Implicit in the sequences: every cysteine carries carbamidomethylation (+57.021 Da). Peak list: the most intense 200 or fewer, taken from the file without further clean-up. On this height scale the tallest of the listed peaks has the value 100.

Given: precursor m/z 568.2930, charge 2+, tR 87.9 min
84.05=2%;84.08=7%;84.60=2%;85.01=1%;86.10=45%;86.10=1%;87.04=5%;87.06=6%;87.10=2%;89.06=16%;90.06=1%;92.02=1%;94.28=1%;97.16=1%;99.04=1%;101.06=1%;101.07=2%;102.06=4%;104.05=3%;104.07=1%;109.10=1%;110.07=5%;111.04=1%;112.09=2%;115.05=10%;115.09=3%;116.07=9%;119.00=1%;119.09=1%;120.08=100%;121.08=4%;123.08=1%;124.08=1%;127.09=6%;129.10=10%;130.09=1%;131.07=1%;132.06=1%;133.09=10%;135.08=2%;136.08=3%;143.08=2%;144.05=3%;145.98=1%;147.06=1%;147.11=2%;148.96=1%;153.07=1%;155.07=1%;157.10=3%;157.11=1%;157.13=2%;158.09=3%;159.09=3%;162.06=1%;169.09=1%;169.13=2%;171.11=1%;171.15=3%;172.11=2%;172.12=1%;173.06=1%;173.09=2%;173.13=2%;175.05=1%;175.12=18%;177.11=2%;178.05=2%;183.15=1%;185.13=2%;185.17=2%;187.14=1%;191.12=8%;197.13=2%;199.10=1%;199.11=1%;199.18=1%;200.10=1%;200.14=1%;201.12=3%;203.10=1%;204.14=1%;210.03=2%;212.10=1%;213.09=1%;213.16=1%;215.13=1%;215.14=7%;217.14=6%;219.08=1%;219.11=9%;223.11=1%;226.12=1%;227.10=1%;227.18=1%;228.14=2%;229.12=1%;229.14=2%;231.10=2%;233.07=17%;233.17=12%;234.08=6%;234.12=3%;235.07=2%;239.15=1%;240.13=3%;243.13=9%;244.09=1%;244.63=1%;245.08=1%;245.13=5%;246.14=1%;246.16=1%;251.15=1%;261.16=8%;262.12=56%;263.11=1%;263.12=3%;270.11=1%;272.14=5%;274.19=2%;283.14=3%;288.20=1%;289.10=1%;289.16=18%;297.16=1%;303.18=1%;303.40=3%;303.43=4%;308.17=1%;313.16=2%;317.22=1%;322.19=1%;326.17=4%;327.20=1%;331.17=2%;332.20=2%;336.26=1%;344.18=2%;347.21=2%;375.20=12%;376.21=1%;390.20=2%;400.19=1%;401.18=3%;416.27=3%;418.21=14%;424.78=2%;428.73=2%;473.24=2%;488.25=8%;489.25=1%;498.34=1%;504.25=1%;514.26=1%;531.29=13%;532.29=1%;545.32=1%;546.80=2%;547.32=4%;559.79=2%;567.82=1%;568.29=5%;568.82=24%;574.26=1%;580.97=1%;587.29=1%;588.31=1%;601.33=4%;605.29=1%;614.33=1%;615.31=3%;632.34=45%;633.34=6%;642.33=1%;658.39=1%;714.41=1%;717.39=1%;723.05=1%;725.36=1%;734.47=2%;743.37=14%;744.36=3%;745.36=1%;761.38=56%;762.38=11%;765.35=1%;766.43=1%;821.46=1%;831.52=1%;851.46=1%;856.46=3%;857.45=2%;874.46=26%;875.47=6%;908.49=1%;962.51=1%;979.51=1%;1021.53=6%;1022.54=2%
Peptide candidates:
1. (carb)-AFLETLENR (0.85)
Mods: carbamylation on the N-terminus
Molecular formula: C49H78N14O17
Calculated mass: 1134.5669 Da
Intensity explained: 62%
Cleavages seen: 8 of 8
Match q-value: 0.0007
Protein's organism: Candidatus Nitrospira
Residues the ladder does not order: none
Marked peaks: [(120.08, "imm(F)"), (262.12, "b2"), (761.38, "y6"), (86.10, "imm(L/I)"), (632.34, "y5"), (874.46, "y7"), (289.16, "y2"), (175.12, "y1"), (418.21, "y3"), (743.37, "y6-H2O"), (531.29, "y4"), (233.17, "internal FL-CO"), (375.20, "b3"), (762.38, "y6 M+1"), (115.05, "b1"), (243.13, "internal LE"), (261.16, "internal FL"), (215.14, "internal TL"), (1021.53, "y8"), (875.47, "y7 M+1"), (633.34, "y5 M+1"), (87.06, "a1"), (272.14, "y2-NH3"), (568.29, "parent 2+"), (121.08, "imm(F) M+1"), (102.06, "imm(E)"), (326.17, "internal LET-H2O"), (856.46, "y7-H2O"), (234.12, "a2"), (401.18, "y3-NH3"), (263.12, "b2 M+1"), (158.09, "y1-NH3"), (615.31, "y5-NH3"), (84.05, "imm(E-H2O)"), (347.21, "a3"), (390.20, "internal FLE"), (1022.54, "y8 M+1"), (428.73, "y7-H2O 2+"), (197.13, "internal TL-H2O"), (344.18, "internal LET"), (112.09, "imm(R-NH3)"), (231.10, "internal ET"), (857.45, "y7-NH3"), (587.29, "b5-H2O"), (187.14, "internal TL-CO"), (532.29, "y4 M+1"), (400.19, "y3-H2O"), (376.21, "b3 M+1"), (213.09, "internal ET-H2O"), (614.33, "y5-H2O"), (244.09, "internal EN"), (504.25, "b4"), (157.11, "y1-H2O"), (605.29, "b5"), (203.10, "internal ET-CO"), (514.26, "y4-NH3")]

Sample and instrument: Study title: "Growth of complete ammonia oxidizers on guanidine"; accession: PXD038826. The biological material was derived from Candidatus Nitrospira inopinata. Proteins were digested with trypsin. Acquired on Q Exactive HF with HCD.